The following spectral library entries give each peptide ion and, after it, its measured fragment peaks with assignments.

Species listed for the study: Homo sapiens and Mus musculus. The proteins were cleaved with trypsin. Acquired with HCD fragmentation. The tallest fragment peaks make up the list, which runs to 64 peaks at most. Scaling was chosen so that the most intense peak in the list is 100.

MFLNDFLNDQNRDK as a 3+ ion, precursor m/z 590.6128
110.071, 26.2
115.087, 19.6
120.081, 100.0 "imm F"
129.066, 17.9
129.102, 79.9 "y1-H2O"
130.064, 13.1
130.086, 43.7 "y1-NH3"
136.076, 20.2
147.112, 82.6 "y1"
157.134, 33.7
158.094, 15.0
169.135, 15.2
171.149, 22.2
175.119, 33.8
183.113, 14.0
185.130, 19.0
189.087, 13.1
197.128, 19.8
200.139, 31.3 "int(LN-CO)"
201.122, 14.1
206.100, 28.8
217.082, 15.4
228.135, 23.1 "int(LN)"
241.084, 13.3
251.121, 93.3 "a2"
251.149, 19.1
258.146, 20.7
279.116, 37.3 "b2"
330.167, 21.4
343.160, 19.9 "int(LND)"
375.224, 12.6
445.211, 12.5 "y7^2"
466.205, 15.0
470.264, 15.6
472.277, 46.9
504.256, 14.1
532.272, 14.6
573.334, 27.1
575.290, 19.5 "y9^2"
581.298, 16.2
633.298, 44.6
635.320, 13.4
672.318, 18.9
689.823, 42.4 "y11^2"
690.336, 33.9
746.362, 89.2 "y12^2"
775.370, 16.4 "y6"
819.888, 31.6 "y13^2"
820.409, 28.7
889.410, 43.8 "y7"
989.491, 17.5
1002.501, 32.5 "y8"
1149.558, 16.0 "y9"
1264.590, 19.3 "y10"
1378.672, 15.6
Assignment confidence: near certain

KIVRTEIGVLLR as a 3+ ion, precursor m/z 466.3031
120.081, 4.9
129.066, 11.2
129.102, 25.0
130.087, 6.9
147.113, 4.9
157.061, 4.8
158.092, 5.3 "y1-NH3"
175.072, 5.6
175.119, 37.0 "y1"
196.145, 4.6
197.128, 33.4
197.164, 8.4
199.180, 13.9
201.123, 5.7
203.066, 12.3
214.155, 4.2
215.139, 46.1
223.108, 4.7
225.123, 12.0
241.118, 6.0
243.133, 8.2
262.150, 6.6
271.176, 4.7 "y2-NH3"
284.171, 7.0
288.202, 13.8 "y2"
312.156, 4.2
357.224, 5.6 "int(VRT)"
359.239, 32.3
373.221, 4.9
375.235, 5.0
401.286, 10.0 "y3"
404.226, 4.2
409.172, 5.4
427.183, 7.2
456.269, 6.1
460.628, 29.5 "precursor-NH3^3"
468.293, 8.1
470.306, 4.3 "int(IVRT)"
472.322, 12.0
486.305, 12.9
488.316, 8.3
504.278, 5.2
557.376, 20.8 "y5"
574.346, 5.9
575.315, 9.1
578.363, 67.2 "y10^2"
587.352, 10.6
601.331, 10.3
603.348, 5.2
617.352, 4.2
634.904, 100.0 "y11^2"
639.893, 6.2
646.328, 4.3
670.350, 4.9
672.364, 7.9
674.382, 22.4
688.366, 41.6
690.378, 16.2
702.378, 8.2
703.379, 24.0
727.443, 4.4 "b6"
783.432, 4.7
816.466, 6.8
900.558, 5.1 "y8"
Assignment confidence: near certain

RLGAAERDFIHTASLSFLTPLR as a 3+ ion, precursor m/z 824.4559
110.071, 20.5 "imm H"
112.088, 6.3 "imm R-NH3"
120.080, 20.3 "imm F"
129.102, 27.5
130.086, 9.8
136.076, 37.0
143.118, 7.4
147.113, 15.0
157.109, 9.2 "y1-H2O"
175.121, 27.9 "y1"
183.150, 6.9 "int(PL-CO)"
185.092, 8.9
201.124, 14.5 "int(SL)"
203.102, 6.8
204.134, 6.2
207.112, 6.1 "int(SF-CO)"
211.145, 6.9 "int(PL)"
235.108, 6.0 "int(SF)"
242.115, 7.6
368.231, 10.5 "y3-NH3"
435.232, 25.8 "b8^2"
551.312, 6.5
625.321, 12.5 "b11-NH3^2"
633.840, 8.6 "b11^2"
662.348, 6.7
706.436, 14.6
793.836, 8.4
804.096, 6.6
804.775, 8.3
805.434, 7.3
807.415, 6.3
809.441, 6.0
809.783, 34.2
812.782, 14.4
818.464, 43.3 "precursor-H2O^3"
818.785, 100.0 "precursor-NH3^3"
819.434, 43.1
833.492, 7.7 "y7"
852.446, 6.2 "b8-NH3"
863.445, 7.0 "b16^2"
914.446, 9.2
935.949, 12.3
936.456, 15.9
936.975, 15.5 "b17^2"
937.514, 8.2 "y16^2"
994.037, 12.6
1022.055, 9.8
1022.537, 9.8
1035.058, 7.8 "b19-H2O^2"
1035.539, 8.8 "b19-NH3^2"
1044.065, 15.1 "b19^2"
1102.092, 7.4
1104.657, 8.7 "y10"
1112.604, 8.2 "b10-NH3"
1145.575, 7.5
1149.133, 14.0 "b21^2"
1158.143, 14.6 "y21^2"
1205.695, 12.2 "y11"
1206.665, 18.9
1207.182, 10.0
1248.626, 8.0
1255.611, 6.8
1342.738, 6.7 "y12"
1602.894, 10.9 "y14"
Assignment confidence: near certain